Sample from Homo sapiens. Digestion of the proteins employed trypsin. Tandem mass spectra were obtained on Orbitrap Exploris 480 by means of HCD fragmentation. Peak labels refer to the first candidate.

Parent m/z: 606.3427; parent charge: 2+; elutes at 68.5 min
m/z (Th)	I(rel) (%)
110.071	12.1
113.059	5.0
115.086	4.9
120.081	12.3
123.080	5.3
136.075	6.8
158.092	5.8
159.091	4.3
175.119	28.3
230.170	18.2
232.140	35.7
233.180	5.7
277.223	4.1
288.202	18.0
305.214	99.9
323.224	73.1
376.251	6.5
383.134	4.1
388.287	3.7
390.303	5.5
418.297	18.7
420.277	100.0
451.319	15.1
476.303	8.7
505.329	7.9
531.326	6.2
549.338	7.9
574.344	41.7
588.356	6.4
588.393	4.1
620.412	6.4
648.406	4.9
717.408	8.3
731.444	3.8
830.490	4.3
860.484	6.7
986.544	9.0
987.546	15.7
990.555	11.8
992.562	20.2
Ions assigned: intact tag at 305.214 | parent-CH4SO 2+ at 574.344 | y1 at 175.119 | b1 at 418.297 | y2 at 288.202 | b2 at 549.338 | b5-CH4SO at 860.484 | a3 at 620.412 | b2-H2O at 531.326 | y1-NH3 at 158.092 | a1 at 390.303 | b3 at 648.406 | b4-CH4SO at 731.444
Candidates, best first:
1) (+304.21)-LMVM(+15.99)EIR [0.95]
Theoretical neutral mass: 1210.6738 Da
Precursor error: -2.5 ppm
Explained intensity: 38%
Bond coverage: 5 of 6
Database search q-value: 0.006
Stretches of unproven order: M4-E5